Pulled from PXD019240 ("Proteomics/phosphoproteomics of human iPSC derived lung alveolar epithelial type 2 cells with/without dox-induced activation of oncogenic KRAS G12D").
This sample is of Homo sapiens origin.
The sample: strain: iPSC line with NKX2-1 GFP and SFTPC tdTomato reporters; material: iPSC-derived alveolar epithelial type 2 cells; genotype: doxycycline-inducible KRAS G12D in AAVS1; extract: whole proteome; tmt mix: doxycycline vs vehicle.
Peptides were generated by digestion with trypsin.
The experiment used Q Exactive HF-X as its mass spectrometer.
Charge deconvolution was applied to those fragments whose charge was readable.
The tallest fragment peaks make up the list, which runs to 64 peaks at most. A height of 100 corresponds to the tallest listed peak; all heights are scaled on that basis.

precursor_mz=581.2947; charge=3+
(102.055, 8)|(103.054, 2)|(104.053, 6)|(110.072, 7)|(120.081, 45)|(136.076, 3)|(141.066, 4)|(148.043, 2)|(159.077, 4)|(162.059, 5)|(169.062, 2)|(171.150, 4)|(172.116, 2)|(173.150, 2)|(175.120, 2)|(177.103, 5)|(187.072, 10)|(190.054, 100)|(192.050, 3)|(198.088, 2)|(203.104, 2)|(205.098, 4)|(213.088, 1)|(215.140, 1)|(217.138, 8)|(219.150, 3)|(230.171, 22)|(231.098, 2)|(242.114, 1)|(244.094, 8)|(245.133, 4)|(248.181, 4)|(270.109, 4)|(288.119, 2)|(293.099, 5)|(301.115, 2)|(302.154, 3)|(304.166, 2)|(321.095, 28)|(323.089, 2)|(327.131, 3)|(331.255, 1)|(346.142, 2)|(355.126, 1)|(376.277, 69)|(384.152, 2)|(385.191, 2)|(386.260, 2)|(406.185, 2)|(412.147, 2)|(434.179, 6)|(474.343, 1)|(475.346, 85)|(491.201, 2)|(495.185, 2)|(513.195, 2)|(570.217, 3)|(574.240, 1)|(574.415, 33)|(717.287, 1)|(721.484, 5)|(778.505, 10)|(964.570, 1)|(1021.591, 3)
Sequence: [Acetyl]-M[Oxidation]MLGTEGGEGFVVK[TMT6plex]
ID confidence: probable
Other contenders: [Acetyl]-MM[Oxidation]LGTEGGEGFVVK[TMT6plex] - unlikely
Chemical formula: C73[13C]4H125N16[15N]O24S2 | Precursor error: -0.4 ppm | Backbone bonds with an ion: 11 of 13 | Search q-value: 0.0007 | Protein: Heterogeneous nuclear ribonucleoprotein H (HNRNPH1, P31943) | Order taken from the database: T5-E6, G8-E9
Fragment matches (top candidate):
(102.055, 8) imm(E)|(103.054, 2) ?|(104.053, 6) imm(M)|(110.072, 7) ?|(120.081, 45) imm(F)|(136.076, 3) ?|(141.066, 4) internal GT-H2O|(148.043, 2) ?|(159.077, 4) internal GT|(162.059, 5) a1|(169.062, 2) internal EG-H2O|(171.150, 4) ?|(172.116, 2) ?|(173.150, 2) ?|(175.120, 2) ?|(177.103, 5) internal GF-CO|(187.072, 10) internal EG|(190.054, 100) b1|(192.050, 3) ?|(198.088, 2) ?|(203.104, 2) internal TE-CO|(205.098, 4) internal GF|(213.088, 1) internal TE-H2O|(215.140, 1) ?|(217.138, 8) internal ML-CO|(219.150, 3) ?|(230.171, 22) tag ion|(231.098, 2) internal TE|(242.114, 1) ?|(244.094, 8) internal EGG|(245.133, 4) internal ML|(248.181, 4) ?|(270.109, 4) internal GTE-H2O|(288.119, 2) internal GTE|(293.099, 5) a2|(301.115, 2) internal GGEG|(302.154, 3) internal MLG|(304.166, 2) internal GFV|(321.095, 28) b2|(323.089, 2) ?|(327.131, 3) ?|(331.255, 1) ?|(346.142, 2) ?|(355.126, 1) ?|(376.277, 69) y1|(384.152, 2) ?|(385.191, 2) ?|(386.260, 2) ?|(406.185, 2) a3|(412.147, 2) ?|(434.179, 6) b3|(474.343, 1) ?|(475.346, 85) y2|(491.201, 2) b4|(495.185, 2) ?|(513.195, 2) ?|(570.217, 3) ?|(574.240, 1) b5-H2O|(574.415, 33) y3|(717.287, 1) ?|(721.484, 5) y4|(778.505, 10) y5|(964.570, 1) y7|(1021.591, 3) y8